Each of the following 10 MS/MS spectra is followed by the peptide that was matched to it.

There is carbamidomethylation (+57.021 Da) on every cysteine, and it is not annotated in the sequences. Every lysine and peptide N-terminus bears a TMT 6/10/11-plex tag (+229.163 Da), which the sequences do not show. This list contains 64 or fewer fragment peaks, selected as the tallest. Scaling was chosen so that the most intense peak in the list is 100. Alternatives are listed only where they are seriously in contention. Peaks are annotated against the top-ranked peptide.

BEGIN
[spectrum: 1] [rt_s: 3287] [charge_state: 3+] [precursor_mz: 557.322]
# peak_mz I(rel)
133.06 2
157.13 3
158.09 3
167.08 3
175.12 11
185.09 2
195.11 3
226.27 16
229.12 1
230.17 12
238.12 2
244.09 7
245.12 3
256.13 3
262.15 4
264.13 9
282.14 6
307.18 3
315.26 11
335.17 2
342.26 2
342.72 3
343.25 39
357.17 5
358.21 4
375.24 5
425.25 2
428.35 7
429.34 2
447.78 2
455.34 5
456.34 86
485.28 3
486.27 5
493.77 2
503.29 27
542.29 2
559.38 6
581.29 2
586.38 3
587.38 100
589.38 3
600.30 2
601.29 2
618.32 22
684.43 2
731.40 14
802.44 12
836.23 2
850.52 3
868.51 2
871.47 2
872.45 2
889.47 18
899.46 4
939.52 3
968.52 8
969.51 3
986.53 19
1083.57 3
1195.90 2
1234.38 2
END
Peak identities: [(158.09, "y1-17"), (167.08, "internal PS-18"), (175.12, "y1"), (185.09, "internal PS"), (195.11, "internal PP"), (229.12, "internal LD"), (230.17, "whole tag"), (238.12, "internal PSA-18"), (244.09, "internal DQ"), (245.12, "y2-17"), (256.13, "internal PSA"), (262.15, "y2"), (264.13, "internal PPS-18"), (282.14, "internal PPS"), (315.26, "a1"), (343.25, "b1"), (357.17, "internal LDQ"), (358.21, "y3-17"), (375.24, "y3"), (428.35, "a2"), (456.34, "b2"), (485.28, "y4-18"), (486.27, "y4-17"), (493.77, "y9(2+)"), (503.29, "y4"), (542.29, "y10(2+)"), (559.38, "a3"), (581.29, "internal PPSALD"), (587.38, "b3"), (600.30, "y5-18"), (601.29, "y5-17"), (618.32, "y5"), (684.43, "b4"), (731.40, "y6"), (802.44, "y7"), (868.51, "b6"), (871.47, "y8-18"), (872.45, "y8-17"), (889.47, "y8"), (968.52, "y9-18"), (969.51, "y9-17"), (986.53, "y9"), (1083.57, "y10")]
Top candidate: IIMPPSALDQLSR - secure, 99%

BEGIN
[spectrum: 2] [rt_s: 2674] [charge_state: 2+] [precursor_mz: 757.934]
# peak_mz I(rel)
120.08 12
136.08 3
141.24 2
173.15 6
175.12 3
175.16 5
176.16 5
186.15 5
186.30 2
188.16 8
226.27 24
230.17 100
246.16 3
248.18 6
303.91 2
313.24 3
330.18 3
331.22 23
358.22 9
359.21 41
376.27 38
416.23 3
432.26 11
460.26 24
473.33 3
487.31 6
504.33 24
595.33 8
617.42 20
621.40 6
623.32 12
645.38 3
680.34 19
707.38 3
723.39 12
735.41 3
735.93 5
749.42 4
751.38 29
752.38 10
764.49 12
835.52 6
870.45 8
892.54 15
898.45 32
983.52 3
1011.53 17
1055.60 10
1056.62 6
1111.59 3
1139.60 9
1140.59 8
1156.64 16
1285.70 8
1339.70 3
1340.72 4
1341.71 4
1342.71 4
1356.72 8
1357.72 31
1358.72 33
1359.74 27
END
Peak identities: [(120.08, "F immonium"), (136.08, "Y immonium"), (230.17, "whole tag"), (331.22, "a1"), (359.21, "b1"), (376.27, "y1"), (432.26, "a2"), (460.26, "b2"), (487.31, "y2-17"), (504.33, "y2"), (595.33, "a3"), (617.42, "y3"), (623.32, "b3"), (680.34, "b4"), (723.39, "a5"), (749.42, "parent-17(2+)"), (751.38, "b5"), (764.49, "y4"), (835.52, "y5"), (870.45, "a6"), (892.54, "y6"), (898.45, "b6"), (1011.53, "b7"), (1055.60, "y7"), (1139.60, "b8"), (1156.64, "y8")]
Top candidate: ETYGAFLQK - secure, 99%

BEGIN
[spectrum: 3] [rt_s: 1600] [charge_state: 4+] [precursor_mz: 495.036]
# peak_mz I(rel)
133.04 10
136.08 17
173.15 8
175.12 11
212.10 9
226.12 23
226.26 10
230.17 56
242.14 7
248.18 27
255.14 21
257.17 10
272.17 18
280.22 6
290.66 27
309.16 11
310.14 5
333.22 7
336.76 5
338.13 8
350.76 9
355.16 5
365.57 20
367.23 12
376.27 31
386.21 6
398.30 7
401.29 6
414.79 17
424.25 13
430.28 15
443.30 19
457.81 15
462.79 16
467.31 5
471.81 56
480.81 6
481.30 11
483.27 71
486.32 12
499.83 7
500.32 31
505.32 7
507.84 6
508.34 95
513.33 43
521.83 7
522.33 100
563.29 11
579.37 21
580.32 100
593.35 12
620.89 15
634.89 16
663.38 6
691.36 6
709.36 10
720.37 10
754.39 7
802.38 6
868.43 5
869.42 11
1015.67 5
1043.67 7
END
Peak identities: [(175.12, "y1"), (212.10, "internal PN"), (226.12, "internal PQ"), (230.17, "whole tag"), (242.14, "y4(2+)"), (255.14, "y2-17"), (272.17, "y2"), (290.66, "y5(2+)"), (309.16, "internal PPN"), (350.76, "b2(2+)"), (355.16, "internal PQE"), (386.21, "y3"), (414.79, "b3(2+)"), (443.30, "b4(2+)"), (471.81, "b5(2+)"), (483.27, "y4"), (513.33, "b6-18(2+)"), (522.33, "b6(2+)"), (563.29, "y5-17"), (580.32, "y5"), (634.89, "b8(2+)"), (691.36, "y6-18"), (709.36, "y6")]
Top candidate: KLQGGTPQEPPNPR - secure, 99%

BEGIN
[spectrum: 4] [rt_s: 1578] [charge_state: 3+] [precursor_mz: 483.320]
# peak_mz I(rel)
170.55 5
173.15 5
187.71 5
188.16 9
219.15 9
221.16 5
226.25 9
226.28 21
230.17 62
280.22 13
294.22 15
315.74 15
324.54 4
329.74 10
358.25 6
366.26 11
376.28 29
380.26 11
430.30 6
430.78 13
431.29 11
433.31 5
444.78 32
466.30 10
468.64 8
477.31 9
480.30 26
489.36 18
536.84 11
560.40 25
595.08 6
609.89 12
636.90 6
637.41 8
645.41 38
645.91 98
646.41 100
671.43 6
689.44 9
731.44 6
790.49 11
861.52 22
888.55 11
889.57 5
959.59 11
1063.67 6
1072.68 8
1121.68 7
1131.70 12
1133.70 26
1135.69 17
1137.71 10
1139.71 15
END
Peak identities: [(230.17, "whole tag"), (294.22, "b1(2+)"), (329.74, "b2(2+)"), (376.28, "y1"), (380.26, "b3(2+)"), (444.78, "b4(2+)"), (477.31, "parent-18(3+)"), (480.30, "b5(2+)"), (489.36, "y2"), (536.84, "b6(2+)"), (560.40, "y3"), (671.43, "y4-18"), (689.44, "y4"), (790.49, "y5"), (861.52, "y6"), (888.55, "b4"), (959.59, "b5"), (1072.68, "b6")]
Top candidate: KATEALK - secure, 99%

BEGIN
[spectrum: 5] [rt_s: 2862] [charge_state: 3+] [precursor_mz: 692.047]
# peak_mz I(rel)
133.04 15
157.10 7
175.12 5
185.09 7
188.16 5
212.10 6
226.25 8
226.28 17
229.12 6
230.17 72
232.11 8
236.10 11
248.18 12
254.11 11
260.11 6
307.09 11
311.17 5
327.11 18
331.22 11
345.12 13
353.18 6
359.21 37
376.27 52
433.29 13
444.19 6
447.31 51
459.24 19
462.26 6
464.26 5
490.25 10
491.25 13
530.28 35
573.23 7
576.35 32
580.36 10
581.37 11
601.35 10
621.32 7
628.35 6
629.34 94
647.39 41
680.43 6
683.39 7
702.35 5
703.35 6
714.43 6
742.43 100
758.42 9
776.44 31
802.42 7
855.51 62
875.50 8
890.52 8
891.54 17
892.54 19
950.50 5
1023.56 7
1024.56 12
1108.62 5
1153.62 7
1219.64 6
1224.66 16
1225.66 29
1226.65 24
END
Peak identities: [(133.04, "C(cam) immonium"), (157.10, "internal PS-28"), (185.09, "internal PS"), (229.12, "internal VE"), (230.17, "whole tag"), (232.11, "internal CV-28"), (260.11, "internal CV"), (327.11, "internal PSC-18"), (345.12, "internal PSC"), (376.27, "y1"), (444.19, "internal PSCV"), (447.31, "y2"), (459.24, "b2"), (530.28, "b3"), (573.23, "internal PSCVE"), (576.35, "y3"), (601.35, "a4"), (629.34, "b4"), (647.39, "y4"), (714.43, "a5"), (742.43, "b5"), (758.42, "y5-18"), (776.44, "y5"), (855.51, "b6"), (875.50, "y6")]
Top candidate: NDAVILPSCVEAEAK - secure, 99%

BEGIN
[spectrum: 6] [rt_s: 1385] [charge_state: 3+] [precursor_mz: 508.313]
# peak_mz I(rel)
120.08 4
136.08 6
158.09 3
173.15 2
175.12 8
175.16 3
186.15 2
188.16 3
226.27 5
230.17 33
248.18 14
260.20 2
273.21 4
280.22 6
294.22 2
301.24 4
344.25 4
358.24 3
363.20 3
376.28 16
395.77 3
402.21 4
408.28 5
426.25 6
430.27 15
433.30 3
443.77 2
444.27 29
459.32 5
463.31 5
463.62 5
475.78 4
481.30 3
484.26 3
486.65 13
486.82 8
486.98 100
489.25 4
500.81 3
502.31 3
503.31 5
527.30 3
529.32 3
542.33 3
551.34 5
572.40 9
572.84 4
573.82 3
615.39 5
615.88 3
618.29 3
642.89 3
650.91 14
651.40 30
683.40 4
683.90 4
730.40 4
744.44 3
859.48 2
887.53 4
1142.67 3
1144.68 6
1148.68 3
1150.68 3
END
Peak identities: [(230.17, "whole tag"), (294.22, "b1(2+)"), (358.24, "b2(2+)"), (376.28, "y1"), (444.27, "b4(2+)"), (486.98, "parent-64(3+)"), (500.81, "b5(2+)"), (502.31, "parent-18(3+)"), (572.40, "y3-64"), (744.44, "y5-64"), (887.53, "b4")]
Top candidate: KQGDLM[+15.9949]K - probable, 90%

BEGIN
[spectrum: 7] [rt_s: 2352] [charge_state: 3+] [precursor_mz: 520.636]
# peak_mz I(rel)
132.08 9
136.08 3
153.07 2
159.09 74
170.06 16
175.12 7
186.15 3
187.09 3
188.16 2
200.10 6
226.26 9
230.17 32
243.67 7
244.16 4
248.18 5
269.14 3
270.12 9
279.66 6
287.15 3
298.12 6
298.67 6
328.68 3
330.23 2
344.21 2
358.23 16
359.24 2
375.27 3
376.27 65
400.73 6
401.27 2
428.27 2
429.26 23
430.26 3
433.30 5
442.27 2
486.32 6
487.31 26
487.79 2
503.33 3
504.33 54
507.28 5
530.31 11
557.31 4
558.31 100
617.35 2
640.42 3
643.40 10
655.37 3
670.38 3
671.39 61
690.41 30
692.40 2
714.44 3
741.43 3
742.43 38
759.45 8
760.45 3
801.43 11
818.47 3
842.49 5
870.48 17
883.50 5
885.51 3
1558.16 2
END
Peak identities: [(159.09, "W immonium"), (200.10, "internal AQ"), (230.17, "whole tag"), (244.16, "y2-17(2+)"), (330.23, "a1"), (358.23, "b1"), (376.27, "y1"), (401.27, "a2"), (429.26, "b2"), (486.32, "y2-18"), (487.31, "y2-17"), (504.33, "y2"), (530.31, "a3"), (557.31, "y7-18(2+)"), (558.31, "b3"), (643.40, "a4"), (671.39, "b4"), (690.41, "y3"), (742.43, "b5"), (818.47, "y4"), (842.49, "a6"), (870.48, "b6")]
Top candidate: QAELAQWQK - secure, 99%

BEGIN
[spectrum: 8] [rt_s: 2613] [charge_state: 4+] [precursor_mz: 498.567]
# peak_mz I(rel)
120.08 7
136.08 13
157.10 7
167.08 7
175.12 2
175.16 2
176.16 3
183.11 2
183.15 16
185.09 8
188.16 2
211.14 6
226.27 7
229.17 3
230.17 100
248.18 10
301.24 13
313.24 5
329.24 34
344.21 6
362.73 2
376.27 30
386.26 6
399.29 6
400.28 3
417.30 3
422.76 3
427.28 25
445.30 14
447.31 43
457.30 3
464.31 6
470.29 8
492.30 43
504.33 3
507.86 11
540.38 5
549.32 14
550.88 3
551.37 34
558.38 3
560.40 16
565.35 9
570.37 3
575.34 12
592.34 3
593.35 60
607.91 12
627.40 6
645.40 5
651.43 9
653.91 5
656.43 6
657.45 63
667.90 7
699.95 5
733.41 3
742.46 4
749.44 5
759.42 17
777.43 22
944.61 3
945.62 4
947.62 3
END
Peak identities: [(136.08, "Y immonium"), (157.10, "internal PS-28"), (167.08, "internal PS-18"), (183.15, "internal PL-28"), (185.09, "internal PS"), (211.14, "internal PL"), (230.17, "whole tag"), (301.24, "a1"), (329.24, "b1"), (376.27, "y1"), (417.30, "internal SK-28"), (427.28, "internal SK-18"), (445.30, "internal SK"), (447.31, "y2"), (464.31, "a2"), (492.30, "b2"), (507.86, "y5(2+)"), (551.37, "y6(2+)"), (558.38, "internal ISK"), (560.40, "y3"), (565.35, "a3"), (575.34, "b3-18"), (593.35, "b3"), (607.91, "y7(2+)"), (651.43, "y8(2+)"), (657.45, "y4"), (667.90, "b8(2+)"), (699.95, "y9(2+)"), (742.46, "internal PSISK"), (749.44, "a5"), (759.42, "b5-18"), (777.43, "b5")]
Top candidate: VYTPSISKPLAK - secure, 99%

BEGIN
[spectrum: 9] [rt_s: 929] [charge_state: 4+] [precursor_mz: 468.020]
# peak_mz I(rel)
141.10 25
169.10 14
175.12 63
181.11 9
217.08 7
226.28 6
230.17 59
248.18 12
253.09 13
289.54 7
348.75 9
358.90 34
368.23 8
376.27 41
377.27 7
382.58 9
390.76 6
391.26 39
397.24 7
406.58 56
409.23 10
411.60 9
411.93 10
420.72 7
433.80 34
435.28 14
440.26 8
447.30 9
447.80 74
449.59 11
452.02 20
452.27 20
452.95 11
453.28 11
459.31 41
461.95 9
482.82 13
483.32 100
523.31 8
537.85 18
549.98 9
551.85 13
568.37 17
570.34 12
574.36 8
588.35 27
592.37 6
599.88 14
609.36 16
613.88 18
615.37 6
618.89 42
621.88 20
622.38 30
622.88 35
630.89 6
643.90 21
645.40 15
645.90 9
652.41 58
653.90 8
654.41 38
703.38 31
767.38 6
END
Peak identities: [(230.17, "whole tag"), (368.23, "b6(3+)"), (376.27, "y1"), (391.26, "b3(2+)"), (406.58, "b7(3+)"), (447.80, "b4(2+)"), (449.59, "b8(3+)"), (452.02, "parent-64(4+)"), (452.27, "parent-64(4+) M+1"), (459.31, "y2-64"), (483.32, "b5(2+)"), (523.31, "y2"), (551.85, "b6(2+)"), (588.35, "y3-64"), (609.36, "b7(2+)"), (703.38, "y4-64"), (767.38, "y4")]
Top candidate: KHGLAHDEM[+15.9949]K - secure, 99%

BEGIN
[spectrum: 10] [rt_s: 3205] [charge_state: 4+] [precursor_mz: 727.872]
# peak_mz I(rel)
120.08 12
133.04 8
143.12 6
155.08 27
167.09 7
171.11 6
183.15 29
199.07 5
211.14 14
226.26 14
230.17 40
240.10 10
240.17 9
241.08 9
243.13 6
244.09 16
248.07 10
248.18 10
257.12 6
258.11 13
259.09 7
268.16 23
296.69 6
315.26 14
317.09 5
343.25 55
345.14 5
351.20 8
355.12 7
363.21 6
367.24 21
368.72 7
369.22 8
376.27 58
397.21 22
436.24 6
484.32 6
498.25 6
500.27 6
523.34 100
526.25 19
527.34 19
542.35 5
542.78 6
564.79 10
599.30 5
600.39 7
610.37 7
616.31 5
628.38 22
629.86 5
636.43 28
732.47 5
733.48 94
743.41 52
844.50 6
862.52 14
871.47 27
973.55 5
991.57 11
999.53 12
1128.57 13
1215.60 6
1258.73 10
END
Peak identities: [(120.08, "F immonium"), (133.04, "C(cam) immonium"), (143.12, "internal GL-28"), (155.08, "internal PG"), (171.11, "internal GL"), (183.15, "internal PL-28"), (211.14, "internal PL"), (230.17, "whole tag"), (240.10, "internal QE-18"), (241.08, "internal EE-18"), (243.13, "internal LE"), (244.09, "internal DQ"), (248.07, "internal SC"), (257.12, "internal QQ"), (258.11, "internal QE"), (259.09, "internal EE"), (268.16, "internal PGL"), (315.26, "a1"), (343.25, "b1"), (345.14, "internal TDQ"), (367.24, "y4(2+)"), (376.27, "y1"), (397.21, "internal PGLE"), (523.34, "y2"), (526.25, "internal PGLEE"), (527.34, "b3"), (600.39, "a4"), (610.37, "b4-18"), (628.38, "b4"), (629.86, "y9(2+)"), (636.43, "y3"), (733.48, "y4"), (743.41, "b5"), (844.50, "y5-18"), (862.52, "y5"), (871.47, "b6"), (973.55, "y6-18"), (991.57, "y6"), (999.53, "b7"), (1128.57, "b8"), (1215.60, "b9")]
Top candidate: LPSTDQQESCSSTPGLEEPLFK - secure, 99%

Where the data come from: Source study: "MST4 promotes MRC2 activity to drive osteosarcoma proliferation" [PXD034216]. The sample under study is from Homo sapiens. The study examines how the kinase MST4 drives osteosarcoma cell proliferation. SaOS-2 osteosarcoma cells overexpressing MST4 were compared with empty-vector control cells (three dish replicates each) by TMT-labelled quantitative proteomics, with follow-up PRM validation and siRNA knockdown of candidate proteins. Experimental condition: strain: SaOS-2; material: osteosarcoma cells; tmt mix: MST4 overexpression and empty vector control, three replicates each. Peptides were produced with trypsin as the protease. Data were collected with HCD fragmentation on Orbitrap Fusion.